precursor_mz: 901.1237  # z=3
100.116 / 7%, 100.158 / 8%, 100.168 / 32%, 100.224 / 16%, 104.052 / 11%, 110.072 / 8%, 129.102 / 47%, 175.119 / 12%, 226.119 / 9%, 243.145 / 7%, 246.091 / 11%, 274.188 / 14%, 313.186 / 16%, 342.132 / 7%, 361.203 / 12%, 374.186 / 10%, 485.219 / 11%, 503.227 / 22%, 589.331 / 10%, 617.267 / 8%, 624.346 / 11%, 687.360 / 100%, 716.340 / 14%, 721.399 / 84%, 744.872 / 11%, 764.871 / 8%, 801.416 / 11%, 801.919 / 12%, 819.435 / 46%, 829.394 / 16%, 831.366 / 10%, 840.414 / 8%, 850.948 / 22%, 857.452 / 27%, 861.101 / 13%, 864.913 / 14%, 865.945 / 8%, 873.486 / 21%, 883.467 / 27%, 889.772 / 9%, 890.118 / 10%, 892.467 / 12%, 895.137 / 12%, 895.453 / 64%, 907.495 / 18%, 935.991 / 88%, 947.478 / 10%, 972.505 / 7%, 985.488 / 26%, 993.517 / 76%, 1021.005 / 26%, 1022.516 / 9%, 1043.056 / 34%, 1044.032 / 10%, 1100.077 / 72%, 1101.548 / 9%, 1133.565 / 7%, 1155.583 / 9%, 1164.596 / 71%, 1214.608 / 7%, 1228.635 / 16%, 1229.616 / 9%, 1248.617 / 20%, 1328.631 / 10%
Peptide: MNKENVDGLVIDLRSNGGGSLEEVR
Assignment confidence: near certain, 99%
Lower-ranked matches: -
Formula: C111H189N35O41S
Explained intensity: 60%
Backbone bonds with an ion: 14 of 24
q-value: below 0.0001
Protein's organism: Akkermansia muciniphila
Residues the ladder does not order: M1-N2, L13-G19, S20-E23
Fragment matches: y13++ (687.36) | y18++ (935.99) | y19++ (993.52) | y21++ (1100.08) | y22++ (1164.60) | parent-NH3+++ (895.45) | y23+++ (819.44) | y20++ (1043.06) | b19++ (985.49) | b4 (503.23) | y16++ (850.95) | y17++ (907.50) | y23++ (1228.64) | y8-NH3 (829.39) | y2 (274.19) | b6 (716.34) | y1 (175.12) | y15++ isotope (801.92) | y14++ (744.87) | M immonium (104.05) | b4-H2O (485.22) | y15++ (801.42) | b2 (246.09) | b7 (831.37) | b3 (374.19) | y22-H2O++ (1155.58) | b5 (617.27) | b23++ (1214.61) | NK internal (243.15)

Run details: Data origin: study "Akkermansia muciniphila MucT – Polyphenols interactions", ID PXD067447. This sample is of Akkermansia muciniphila ATCC BAA-835 origin. Conditions of this sample: strain: MucT (ATCC BAA-835); material: cells; medium: basal medium; treatment: vehicle control; time: 12 h. The protein sample was treated with trypsin for digestion. Spectra were acquired by HCD fragmentation; the instrument was Orbitrap Exploris 480.